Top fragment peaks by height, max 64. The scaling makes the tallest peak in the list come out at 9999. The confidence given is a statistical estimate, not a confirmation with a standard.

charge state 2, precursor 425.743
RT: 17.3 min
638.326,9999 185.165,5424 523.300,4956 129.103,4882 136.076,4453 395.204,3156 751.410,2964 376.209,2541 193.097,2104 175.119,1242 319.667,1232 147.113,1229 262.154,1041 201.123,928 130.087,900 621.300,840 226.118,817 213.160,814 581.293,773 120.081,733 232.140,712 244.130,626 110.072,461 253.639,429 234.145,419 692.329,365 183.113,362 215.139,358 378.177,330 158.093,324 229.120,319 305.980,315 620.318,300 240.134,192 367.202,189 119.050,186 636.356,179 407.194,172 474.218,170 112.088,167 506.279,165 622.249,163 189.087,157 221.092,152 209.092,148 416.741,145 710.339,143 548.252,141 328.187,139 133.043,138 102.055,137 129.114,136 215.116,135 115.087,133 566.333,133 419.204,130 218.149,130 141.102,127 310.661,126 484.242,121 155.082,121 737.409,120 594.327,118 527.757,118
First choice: VLDKYGR (confidence 0.99)
Modified residues: none
Elemental formula: C38H63N11O11
Theoretical neutral mass: 849.4709 Da
Backbone bonds with an ion: 6 of 6
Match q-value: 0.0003
Taxon: Clostridioides difficile
Neutral mass: 849.471 Da
Marked peaks: 112.088: R-NH3 immonium, 129.114: R immonium, 136.076: Y immonium, 158.093: y1-NH3, 175.119: y1, 185.165: a2, 193.097: internal YG-CO, 201.123: internal LD-CO, 213.160: b2, 215.116: y2-NH3, 221.092: internal YG, 229.120: internal LD, 232.140: y2, 244.130: internal DK, 253.639: y4-NH3++, 262.154: y4++, 310.661: y5-H2O++, 319.667: y5++, 328.187: b3, 367.202: y6-H2O++, 376.209: y6++, 378.177: y3-NH3, 395.204: y3, 407.194: internal DKY, 416.741: p-H2O++, 523.300: y4, 620.318: y5-H2O, 621.300: y5-NH3, 638.326: y5, 751.410: y6

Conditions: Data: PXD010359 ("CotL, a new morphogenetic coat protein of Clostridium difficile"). The origin of the sample is Clostridioides difficile 630. Recorded for this sample: strain: 630; material: spores; extract: total spore proteins, urea 8 M. The digestion used trypsin. The measurements used Q Exactive HF as the mass spectrometer and HCD for fragmentation.